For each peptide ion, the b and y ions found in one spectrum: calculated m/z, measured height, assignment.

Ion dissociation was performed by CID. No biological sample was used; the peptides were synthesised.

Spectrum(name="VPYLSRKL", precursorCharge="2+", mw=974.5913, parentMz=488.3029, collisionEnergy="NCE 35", peaks=[(197.128, 3, "b2+"), (260.197, 1, "y2+"), (360.192, 3, "b3+"), (390.242, 14, "y6++"), (416.298, 2, "y3+"), (422.756, 14, "b7++"), (438.769, 100, "y7++"), (473.276, 3, "b4+"), (503.330, 9, "y4+"), (616.414, 10, "y5+"), (716.409, 1, "b6+"), (779.477, 15, "y6+"), (876.530, 2, "y7+")])

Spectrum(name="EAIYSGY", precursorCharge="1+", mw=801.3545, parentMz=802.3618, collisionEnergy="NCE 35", peaks=[(239.103, 4, "y2+"), (314.171, 19, "b3+"), (326.135, 11, "y3+"), (477.234, 34, "b4+"), (489.198, 100, "y4+"), (564.266, 44, "b5+"), (602.282, 29, "y5+"), (621.288, 65, "b6+"), (673.319, 5, "y6+")])

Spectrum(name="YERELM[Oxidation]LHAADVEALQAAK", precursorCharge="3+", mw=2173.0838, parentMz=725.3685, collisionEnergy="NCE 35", peaks=[(289.187, 9, "y3+"), (417.246, 9, "y4+"), (449.214, 3, "b3+"), (544.763, 94, "b8++"), (578.257, 9, "b4+"), (580.282, 62, "b9++"), (601.367, 29, "y6+"), (612.323, 32, "y12++"), (615.800, 53, "b10++"), (668.865, 9, "y13++"), (673.314, 59, "b11++"), (691.341, 9, "b5+"), (730.409, 15, "y7+"), (742.382, 6, "y14++"), (787.369, 47, "b13++"), (798.924, 9, "y15++"), (822.888, 100, "b14++"), (829.478, 47, "y8+"), (838.376, 18, "b6+"), (879.430, 41, "b15++"), (943.459, 35, "b16++"), (944.505, 62, "y9+"), (951.460, 41, "b7+"), (978.978, 29, "b17++"), (1006.018, 6, "y18++"), (1014.496, 29, "b18++"), (1015.542, 100, "y10+"), (1086.579, 79, "y11+"), (1088.519, 12, "b8+"), (1223.638, 6, "y12+")])

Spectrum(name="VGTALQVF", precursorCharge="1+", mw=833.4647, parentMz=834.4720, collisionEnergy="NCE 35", peaks=[(329.182, 2, "b4+"), (393.213, 7, "y3+"), (442.266, 7, "b5+"), (506.297, 4, "y4+"), (570.325, 37, "b6+"), (577.334, 4, "y5+"), (669.393, 100, "b7+"), (678.382, 2, "y6+")])

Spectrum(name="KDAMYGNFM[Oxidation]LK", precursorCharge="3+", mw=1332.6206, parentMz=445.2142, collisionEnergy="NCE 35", peaks=[(147.113, 20, "y1+"), (244.129, 60, "b2+"), (260.197, 30, "y2+"), (277.654, 100, "y4++"), (305.139, 40, "b5++"), (315.166, 20, "b3+"), (333.649, 90, "b6++"), (334.675, 70, "y5++"), (363.186, 50, "y6++"), (390.671, 40, "b7++"), (407.232, 90, "y3+"), (446.207, 10, "b4+"), (464.205, 30, "b8++"), (510.238, 20, "y8++"), (537.723, 40, "b9++"), (545.757, 20, "y9++"), (554.301, 80, "y4+"), (594.265, 60, "b10++"), (603.270, 20, "y10++"), (609.270, 80, "b5+"), (666.292, 40, "b6+"), (668.344, 60, "y5+"), (725.365, 50, "y6+")])

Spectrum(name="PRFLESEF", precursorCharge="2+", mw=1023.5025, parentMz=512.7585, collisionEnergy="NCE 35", peaks=[(166.086, 37, "y1+"), (254.161, 11, "b2+"), (295.129, 5, "y2+"), (322.182, 9, "b5++"), (365.698, 10, "b6++"), (382.161, 13, "y3+"), (401.230, 9, "b3+"), (430.219, 64, "b7++"), (624.288, 1, "y5+"), (643.356, 67, "b5+"), (730.388, 29, "b6+"), (771.356, 6, "y6+"), (859.431, 100, "b7+")])

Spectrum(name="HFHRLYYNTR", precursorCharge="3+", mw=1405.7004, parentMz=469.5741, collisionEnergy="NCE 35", peaks=[(175.119, 1, "y1+"), (285.135, 15, "b2+"), (289.651, 3, "b4++"), (346.193, 2, "b5++"), (390.210, 2, "y3+"), (427.725, 5, "b6++"), (493.264, 5, "y7++"), (509.256, 1, "b7++"), (553.273, 8, "y4+"), (561.794, 52, "y8++"), (566.278, 3, "b8++"), (616.802, 2, "b9++"), (635.328, 100, "y9++"), (716.336, 3, "y5+"), (829.420, 2, "y6+")])

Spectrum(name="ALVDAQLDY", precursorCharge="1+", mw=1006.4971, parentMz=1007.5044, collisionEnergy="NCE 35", peaks=[(297.108, 1, "y2+"), (399.224, 4, "b4+"), (410.192, 3, "y3+"), (470.261, 10, "b5+"), (538.251, 13, "y4+"), (598.320, 39, "b6+"), (609.288, 5, "y5+"), (711.404, 82, "b7+"), (724.315, 6, "y6+"), (823.383, 8, "y7+"), (826.430, 100, "b8+")])